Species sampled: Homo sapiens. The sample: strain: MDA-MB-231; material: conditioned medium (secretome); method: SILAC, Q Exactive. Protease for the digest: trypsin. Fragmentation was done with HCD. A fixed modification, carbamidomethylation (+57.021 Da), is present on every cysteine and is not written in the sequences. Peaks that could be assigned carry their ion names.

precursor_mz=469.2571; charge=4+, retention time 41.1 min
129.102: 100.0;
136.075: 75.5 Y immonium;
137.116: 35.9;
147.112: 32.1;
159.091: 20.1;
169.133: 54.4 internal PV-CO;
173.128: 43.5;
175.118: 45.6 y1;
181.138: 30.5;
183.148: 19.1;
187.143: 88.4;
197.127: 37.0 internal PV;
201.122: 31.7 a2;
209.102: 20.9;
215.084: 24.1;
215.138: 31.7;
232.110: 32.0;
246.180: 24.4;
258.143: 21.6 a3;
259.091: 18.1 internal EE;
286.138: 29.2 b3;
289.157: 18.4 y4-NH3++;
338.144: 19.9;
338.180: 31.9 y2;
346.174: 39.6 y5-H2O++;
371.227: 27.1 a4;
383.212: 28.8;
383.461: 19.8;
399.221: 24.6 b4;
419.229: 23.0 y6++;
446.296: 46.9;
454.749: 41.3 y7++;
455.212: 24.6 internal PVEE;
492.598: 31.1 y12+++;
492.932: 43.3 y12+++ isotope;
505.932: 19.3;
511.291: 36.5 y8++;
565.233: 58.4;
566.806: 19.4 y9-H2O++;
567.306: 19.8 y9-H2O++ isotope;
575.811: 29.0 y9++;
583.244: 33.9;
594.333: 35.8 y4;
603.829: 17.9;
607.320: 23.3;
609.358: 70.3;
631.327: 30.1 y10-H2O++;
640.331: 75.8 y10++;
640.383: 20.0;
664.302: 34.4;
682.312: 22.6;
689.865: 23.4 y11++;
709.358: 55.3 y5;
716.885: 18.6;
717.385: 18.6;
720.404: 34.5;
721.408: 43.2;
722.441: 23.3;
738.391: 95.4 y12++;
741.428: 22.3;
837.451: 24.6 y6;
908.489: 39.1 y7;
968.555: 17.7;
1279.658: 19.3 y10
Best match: IN[Deamidated]GIPVEELAKDQKYR
Match confidence: 99%
Chemical formula: C83H136N22O27 | Precursor error: +2.5 ppm | Matched intensity: 51% | Bond coverage: 12 of 15 | Protein: Neural cell adhesion molecule L1 (L1CAM, P32004) | Location: 368-383 | Observed mass: 1872.999 Da | Residues whose order the peaks leave open: I1-G3, Q13-K14